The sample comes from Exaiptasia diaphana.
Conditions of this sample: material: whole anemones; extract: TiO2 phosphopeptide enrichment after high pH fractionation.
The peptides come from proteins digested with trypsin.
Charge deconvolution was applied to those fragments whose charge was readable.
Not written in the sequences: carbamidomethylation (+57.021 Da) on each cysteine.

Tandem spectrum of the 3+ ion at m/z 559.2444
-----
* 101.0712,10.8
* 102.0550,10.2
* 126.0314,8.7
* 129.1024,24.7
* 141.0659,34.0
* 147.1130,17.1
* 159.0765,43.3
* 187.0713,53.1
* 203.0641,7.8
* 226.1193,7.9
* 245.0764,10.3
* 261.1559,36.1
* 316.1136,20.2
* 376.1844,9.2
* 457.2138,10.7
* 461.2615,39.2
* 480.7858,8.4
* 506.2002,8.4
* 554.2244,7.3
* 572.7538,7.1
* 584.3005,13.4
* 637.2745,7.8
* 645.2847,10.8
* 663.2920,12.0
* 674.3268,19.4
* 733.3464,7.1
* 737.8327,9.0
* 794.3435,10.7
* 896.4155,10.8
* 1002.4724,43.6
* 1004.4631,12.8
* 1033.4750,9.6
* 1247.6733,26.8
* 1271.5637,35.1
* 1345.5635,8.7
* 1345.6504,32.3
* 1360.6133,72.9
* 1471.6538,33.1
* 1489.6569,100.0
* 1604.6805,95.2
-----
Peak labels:
147.1130,y1
261.1559,y2
376.1844,y3
645.2847,y10 2+
1360.6133,y11
1489.6569,y12
1604.6805,y13
187.0713,b2
316.1136,b3
129.1024,y1-H2O
572.7538,y9-NH3 2+
1271.5637,y10-H2O
1471.6538,y12-H2O
159.0765,a2
245.0764,int. DE
101.0712,imm(Q)
102.0550,imm(E)
ID: ADEAQQHYDEIN[Deamidated]NK
Match probability: 95%
Modified residues: deamidation on N12; Formula: C69H102N20O29; Calculated monoisotopic mass: 1674.7122 Da; Error: -0.5 ppm; Bonds covered: 7 of 13; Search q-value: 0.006; Source protein: Tropomyosin (A0A913Y901); Residues: 113-126; Stretches of unproven order: Q5-I11